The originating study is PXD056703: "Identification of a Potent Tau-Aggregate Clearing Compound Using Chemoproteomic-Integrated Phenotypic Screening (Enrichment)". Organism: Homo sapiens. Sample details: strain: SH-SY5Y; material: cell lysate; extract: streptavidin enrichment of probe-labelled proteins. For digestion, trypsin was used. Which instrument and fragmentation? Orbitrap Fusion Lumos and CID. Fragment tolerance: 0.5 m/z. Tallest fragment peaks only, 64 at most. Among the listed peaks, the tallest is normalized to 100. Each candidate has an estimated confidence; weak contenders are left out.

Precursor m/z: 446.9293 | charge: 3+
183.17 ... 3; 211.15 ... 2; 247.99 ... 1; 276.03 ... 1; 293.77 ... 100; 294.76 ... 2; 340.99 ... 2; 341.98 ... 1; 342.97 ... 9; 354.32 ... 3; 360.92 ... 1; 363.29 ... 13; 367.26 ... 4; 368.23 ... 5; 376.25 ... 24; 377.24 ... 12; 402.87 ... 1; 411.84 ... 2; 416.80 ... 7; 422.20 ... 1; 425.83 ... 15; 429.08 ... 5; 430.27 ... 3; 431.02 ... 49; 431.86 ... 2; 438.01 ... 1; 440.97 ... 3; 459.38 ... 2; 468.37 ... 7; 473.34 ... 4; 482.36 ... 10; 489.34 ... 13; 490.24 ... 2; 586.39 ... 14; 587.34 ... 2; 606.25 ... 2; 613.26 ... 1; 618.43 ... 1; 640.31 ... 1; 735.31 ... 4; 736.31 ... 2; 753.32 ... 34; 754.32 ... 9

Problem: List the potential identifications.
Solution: LGGHGPSFPLK[TMT6plex] (very strong, 99%)

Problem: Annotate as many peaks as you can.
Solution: 183.17 -> b4^2+, 293.77 -> y3^2+, 367.26 -> y4^2+, 368.23 -> b8-H2O^2+, 376.25 -> y1, 416.80 -> b9-H2O^2+, 425.83 -> b9^2+, 440.97 -> precursor-H2O^3+, 473.34 -> b10-H2O^2+, 482.36 -> b10^2+, 489.34 -> y2, 490.24 -> y2 iso1, 586.39 -> y3, 587.34 -> y3 iso1, 735.31 -> b8-H2O, 736.31 -> b8-H2O iso1, 753.32 -> b8, 754.32 -> b8 iso1